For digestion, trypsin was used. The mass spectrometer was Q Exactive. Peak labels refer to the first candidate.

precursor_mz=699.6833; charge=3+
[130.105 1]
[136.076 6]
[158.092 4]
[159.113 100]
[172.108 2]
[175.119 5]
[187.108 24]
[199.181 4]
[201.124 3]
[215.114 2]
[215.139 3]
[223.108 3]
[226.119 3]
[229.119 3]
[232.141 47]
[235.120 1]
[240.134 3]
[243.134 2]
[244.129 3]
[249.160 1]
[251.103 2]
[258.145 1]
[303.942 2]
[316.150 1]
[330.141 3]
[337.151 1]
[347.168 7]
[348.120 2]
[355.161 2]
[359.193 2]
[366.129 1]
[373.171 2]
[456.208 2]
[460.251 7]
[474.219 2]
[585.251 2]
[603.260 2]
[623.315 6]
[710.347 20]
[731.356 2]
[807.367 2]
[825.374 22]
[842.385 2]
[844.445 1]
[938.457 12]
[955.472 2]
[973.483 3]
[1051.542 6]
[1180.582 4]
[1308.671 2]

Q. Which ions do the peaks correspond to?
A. 175.119 -> y1, 232.141 -> y2, 347.168 -> y3, 460.251 -> y4, 623.315 -> y5, 710.347 -> y6, 825.374 -> y7, 938.457 -> y8, 1051.542 -> y9, 1180.582 -> y10, 1308.671 -> y11, 187.108 -> b2, 316.150 -> b3, 158.092 -> y1-NH3, 215.114 -> y2-NH3, 330.141 -> y3-NH3, 807.367 -> y7-H2O, 159.113 -> a2, 201.124 -> internal VE-CO, 215.139 -> internal EL-CO, 223.108 -> internal SY-CO, 229.119 -> internal VE, 240.134 -> internal EK-H2O, 243.134 -> internal EL, 244.129 -> internal DK, 251.103 -> internal SY, 258.145 -> internal EK, 348.120 -> internal DSY-H2O, 355.161 -> internal EDK-H2O, 359.193 -> internal KTE, 366.129 -> internal DSY, 373.171 -> internal EDK, 474.219 -> internal EDKT, 136.076 -> immonium Y

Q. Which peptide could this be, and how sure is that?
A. SVEDKTEKELLDSYIDGR
Posterior probability: 0.99

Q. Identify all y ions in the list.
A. y1, y2, y3, y4, y5, y6, y7, y8, y9, y10 and y11.

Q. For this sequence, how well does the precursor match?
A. The deviation from the calculated m/z of 699.6831 is +0.3 ppm.